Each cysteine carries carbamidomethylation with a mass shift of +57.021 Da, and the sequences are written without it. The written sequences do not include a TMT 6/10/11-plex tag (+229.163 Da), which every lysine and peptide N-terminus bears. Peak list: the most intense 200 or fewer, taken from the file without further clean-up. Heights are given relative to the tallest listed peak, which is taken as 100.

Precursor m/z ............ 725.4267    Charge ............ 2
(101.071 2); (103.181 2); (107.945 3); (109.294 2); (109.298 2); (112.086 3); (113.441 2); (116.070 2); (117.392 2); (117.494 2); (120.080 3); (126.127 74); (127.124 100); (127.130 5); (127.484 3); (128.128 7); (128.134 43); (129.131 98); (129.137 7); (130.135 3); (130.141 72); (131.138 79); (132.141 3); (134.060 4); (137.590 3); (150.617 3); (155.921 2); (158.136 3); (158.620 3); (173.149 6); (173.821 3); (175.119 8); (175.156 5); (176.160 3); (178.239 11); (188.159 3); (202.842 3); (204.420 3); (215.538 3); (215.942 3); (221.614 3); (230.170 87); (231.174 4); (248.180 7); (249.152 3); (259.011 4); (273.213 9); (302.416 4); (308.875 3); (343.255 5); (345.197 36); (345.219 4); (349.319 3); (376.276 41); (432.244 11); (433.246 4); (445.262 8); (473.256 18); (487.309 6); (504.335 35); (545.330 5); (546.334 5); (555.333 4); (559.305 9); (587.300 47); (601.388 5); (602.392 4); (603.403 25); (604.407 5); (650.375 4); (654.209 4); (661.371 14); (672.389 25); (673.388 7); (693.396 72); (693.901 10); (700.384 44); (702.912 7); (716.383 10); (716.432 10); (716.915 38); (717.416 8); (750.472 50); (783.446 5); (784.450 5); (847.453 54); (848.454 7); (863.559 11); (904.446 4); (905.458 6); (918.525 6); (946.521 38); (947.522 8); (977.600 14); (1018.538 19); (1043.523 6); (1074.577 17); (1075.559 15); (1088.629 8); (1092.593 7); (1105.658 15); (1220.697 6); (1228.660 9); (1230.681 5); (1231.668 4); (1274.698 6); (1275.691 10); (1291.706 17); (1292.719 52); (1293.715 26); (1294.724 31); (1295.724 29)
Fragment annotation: imm. Q 101.07, imm. F 120.08, tag reporter 126.13, tag reporter 127.12, tag reporter 127.13, tag reporter 128.13, tag reporter 128.13, tag reporter 129.13, tag reporter 129.14, tag reporter 130.14, tag reporter 130.14, tag reporter 131.14, tag reporter M+1 132.14, intact tag 230.17, intact tag M+1 231.17, b1 345.20, y1 376.28, a2 445.26, b2 473.26, y2-NH3 487.31, y2 504.34, a3 559.31, b3 587.30, y3 603.40, y3 M+1 604.41, a4 672.39, a4 M+1 673.39, b4 700.38, prec-NH3 2+ 716.92, prec-NH3 2+ M+1 717.42, y4 750.47, b5 847.45, b5 M+1 848.45, y5 863.56, a6 918.53, b6 946.52, b6 M+1 947.52, y6 977.60, b7 1074.58, y7-NH3 1088.63, y7 1105.66
What it could be:
#1 DQNIFVQK: very strong, 99%
Elemental formula: C60[13C]8H110N14[15N]2O18 | Backbone bonds with an ion: 7 of 7

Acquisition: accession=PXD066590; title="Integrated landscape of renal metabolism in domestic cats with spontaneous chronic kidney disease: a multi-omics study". The material is from Felis catus. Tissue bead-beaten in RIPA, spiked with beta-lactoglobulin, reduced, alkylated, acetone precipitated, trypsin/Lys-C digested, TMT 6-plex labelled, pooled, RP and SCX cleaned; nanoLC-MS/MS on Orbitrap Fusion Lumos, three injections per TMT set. The sample: material: kidney cortex. Digestion of the proteins employed trypsin. Instrument | Orbitrap Fusion Lumos.